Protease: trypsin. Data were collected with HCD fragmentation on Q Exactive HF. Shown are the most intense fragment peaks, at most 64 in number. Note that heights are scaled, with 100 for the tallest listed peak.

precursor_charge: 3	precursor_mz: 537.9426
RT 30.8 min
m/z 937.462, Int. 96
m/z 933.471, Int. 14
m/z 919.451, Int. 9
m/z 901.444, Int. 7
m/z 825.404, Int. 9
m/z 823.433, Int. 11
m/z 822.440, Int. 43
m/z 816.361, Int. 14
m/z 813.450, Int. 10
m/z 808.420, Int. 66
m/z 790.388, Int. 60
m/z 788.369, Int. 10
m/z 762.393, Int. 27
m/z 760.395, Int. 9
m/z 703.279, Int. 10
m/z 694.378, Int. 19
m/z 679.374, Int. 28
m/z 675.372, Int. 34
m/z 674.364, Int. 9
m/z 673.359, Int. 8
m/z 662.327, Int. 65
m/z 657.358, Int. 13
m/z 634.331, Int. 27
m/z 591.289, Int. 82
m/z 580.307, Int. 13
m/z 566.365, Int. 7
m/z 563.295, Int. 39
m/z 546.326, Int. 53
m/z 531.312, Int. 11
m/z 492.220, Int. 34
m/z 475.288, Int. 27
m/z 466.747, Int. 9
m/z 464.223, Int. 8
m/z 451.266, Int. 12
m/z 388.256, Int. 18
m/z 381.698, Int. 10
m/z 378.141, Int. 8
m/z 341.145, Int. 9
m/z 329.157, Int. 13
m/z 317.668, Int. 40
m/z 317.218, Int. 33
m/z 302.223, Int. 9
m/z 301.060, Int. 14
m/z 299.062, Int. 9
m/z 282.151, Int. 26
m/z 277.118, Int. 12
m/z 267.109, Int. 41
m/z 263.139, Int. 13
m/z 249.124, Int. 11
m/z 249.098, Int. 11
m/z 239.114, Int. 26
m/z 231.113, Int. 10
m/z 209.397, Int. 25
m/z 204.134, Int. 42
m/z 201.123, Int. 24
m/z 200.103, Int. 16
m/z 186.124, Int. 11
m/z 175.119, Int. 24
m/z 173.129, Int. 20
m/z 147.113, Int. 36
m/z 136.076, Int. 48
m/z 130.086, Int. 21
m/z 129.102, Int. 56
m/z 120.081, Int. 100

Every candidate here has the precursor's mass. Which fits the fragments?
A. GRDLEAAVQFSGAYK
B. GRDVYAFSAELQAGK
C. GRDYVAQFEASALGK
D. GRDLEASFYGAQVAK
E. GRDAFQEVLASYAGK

Option: C; peptide: GRDYVAQFEASALGK. Compare the matched b and y ions: 3 for A, 5 for B, 14 for C, 3 for D and 4 for E.

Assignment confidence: almost certain
Assigned peaks:
147.113 → y1
204.134 → y2
317.218 → y3
388.256 → y4
475.288 → y5
546.326 → y6
675.372 → y7
822.440 → y8
329.157 → b3
492.220 → b4
591.289 → b5
662.327 → b6
790.388 → b7
937.462 → b8
129.102 → y1-18
130.086 → y1-17
186.124 → y2-18
657.358 → y7-18
933.471 → y9-17
466.747 → y9-18^2
919.451 → b8-18
464.223 → a4
563.295 → a5
634.331 → a6
762.393 → a7
200.103 → internal AQ
249.124 → internal FE-28
263.139 → internal YV
277.118 → internal FE
120.081 → imm(F)
136.076 → imm(Y)